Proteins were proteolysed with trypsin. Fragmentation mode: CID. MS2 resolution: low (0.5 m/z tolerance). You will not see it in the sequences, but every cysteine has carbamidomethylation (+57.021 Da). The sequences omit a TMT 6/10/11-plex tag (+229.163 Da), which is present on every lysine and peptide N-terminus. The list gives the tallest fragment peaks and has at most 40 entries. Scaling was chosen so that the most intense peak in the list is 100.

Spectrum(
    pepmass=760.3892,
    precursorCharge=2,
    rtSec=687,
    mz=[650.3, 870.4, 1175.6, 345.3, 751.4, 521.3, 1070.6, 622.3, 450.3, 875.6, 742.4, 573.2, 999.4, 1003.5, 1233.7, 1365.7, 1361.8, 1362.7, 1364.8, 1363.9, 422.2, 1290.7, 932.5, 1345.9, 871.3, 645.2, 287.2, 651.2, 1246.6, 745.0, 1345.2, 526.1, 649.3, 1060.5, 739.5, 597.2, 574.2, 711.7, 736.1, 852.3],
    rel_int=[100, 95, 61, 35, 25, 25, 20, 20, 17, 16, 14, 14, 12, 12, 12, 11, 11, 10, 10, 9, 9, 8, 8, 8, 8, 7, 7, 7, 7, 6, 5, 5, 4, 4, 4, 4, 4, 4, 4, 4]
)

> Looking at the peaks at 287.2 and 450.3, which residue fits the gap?
The gap equals 163.1 and corresponds to tyrosine (Y), which has a residue mass of 163.1.

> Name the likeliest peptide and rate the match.
GYAEPQGAGDAVR
Probability correct: 99%

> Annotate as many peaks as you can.
287.2 [b1]; 345.3 [y3]; 422.2 [a2]; 450.3 [b2]; 521.3 [b3]; 622.3 [a4]; 645.2 [y7]; 650.3 [b4]; 651.2 [b4 isotope]; 751.4 [precursor-H2O++]; 852.3 [y9-H2O]; 870.4 [y9]; 871.3 [y9 isotope]; 875.6 [b6]; 932.5 [b7]; 999.4 [y10]; 1003.5 [b8]; 1060.5 [b9]; 1070.6 [y11]; 1175.6 [b10]; 1233.7 [y12]; 1246.6 [b11]; 1345.9 [b12]

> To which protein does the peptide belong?
Metallo-beta-lactamase domain-containing protein 1 (Mblac1, Q8BWY4, Mus musculus), residues 31 to 43.

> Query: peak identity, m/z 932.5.
At m/z 932.5 the ion is b7, which denotes the first 7 residues (GYAEPQG), charge 1+.